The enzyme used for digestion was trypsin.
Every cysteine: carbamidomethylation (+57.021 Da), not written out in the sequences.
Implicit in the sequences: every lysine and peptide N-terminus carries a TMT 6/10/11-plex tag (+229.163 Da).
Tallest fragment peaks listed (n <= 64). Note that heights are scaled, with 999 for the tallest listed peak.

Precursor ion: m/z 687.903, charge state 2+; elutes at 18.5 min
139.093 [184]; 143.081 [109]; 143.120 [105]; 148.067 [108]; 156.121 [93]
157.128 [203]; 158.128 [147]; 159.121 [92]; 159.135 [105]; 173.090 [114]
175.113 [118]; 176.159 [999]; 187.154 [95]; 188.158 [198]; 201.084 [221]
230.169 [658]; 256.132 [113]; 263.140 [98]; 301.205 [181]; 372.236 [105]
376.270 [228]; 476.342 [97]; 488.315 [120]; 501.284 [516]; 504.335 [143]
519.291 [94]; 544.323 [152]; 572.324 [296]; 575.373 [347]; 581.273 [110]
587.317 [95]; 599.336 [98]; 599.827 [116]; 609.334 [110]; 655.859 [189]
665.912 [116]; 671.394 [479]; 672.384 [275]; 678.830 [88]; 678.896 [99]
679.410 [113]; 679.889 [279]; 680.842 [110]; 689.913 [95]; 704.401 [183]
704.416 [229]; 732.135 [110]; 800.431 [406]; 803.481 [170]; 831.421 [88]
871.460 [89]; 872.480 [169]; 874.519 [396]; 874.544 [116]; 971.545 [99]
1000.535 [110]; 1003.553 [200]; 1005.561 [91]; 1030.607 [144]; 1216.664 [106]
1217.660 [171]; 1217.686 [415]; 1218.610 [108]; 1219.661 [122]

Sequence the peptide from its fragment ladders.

In neutral form, the 2+ precursor at m/z 687.903 has a mass of 1373.791 Da.

For the y series, read from the C-terminus and start from water plus a proton (19.018):
y1 376.270: +357.252 = K(+229.16)
y2 504.335: +128.065 = Q
y3 575.373: +71.038 = A
y4 704.416: +129.043 = E
y5 803.481: +99.065 = V
y6 874.519: +71.038 = A
y7 1003.553: +129.034 = E
From the final y ion to the full peptide (MH+): 371.25 = perhaps A + A, after taking off the terminal +229.16

b series, read from the N-terminus, starting from a proton (1.007):
b1 301.205: +300.198 = A with the terminal +229.16
b3 501.284: +200.079 = a gap that fits A + E (order open)
b4 572.324: +71.040 = A
b5 671.394: +99.070 = V
b6 800.431: +129.037 = E
b7 871.460: +71.029 = A
MH+ - H2O - last b ion: 485.33 = a gap that fits K(+229.16) + Q (order open)

From b 301.205, y 1003.553 and the neutral mass: 71.05 = A

Matched peptide: AAEAVEAQK. Calculated mass: 1373.792 Da.

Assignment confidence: near certain
Peaks accounted for: tag ion 230.169, b3 501.284, b5 671.394, b6 800.431, y6 874.519, y3 575.373, b4 572.324, y4 704.416, y1 376.270, y7 1003.553, b1 301.205, y5 803.481, y2 504.335, precursor-H2O^2 678.896, b7 871.460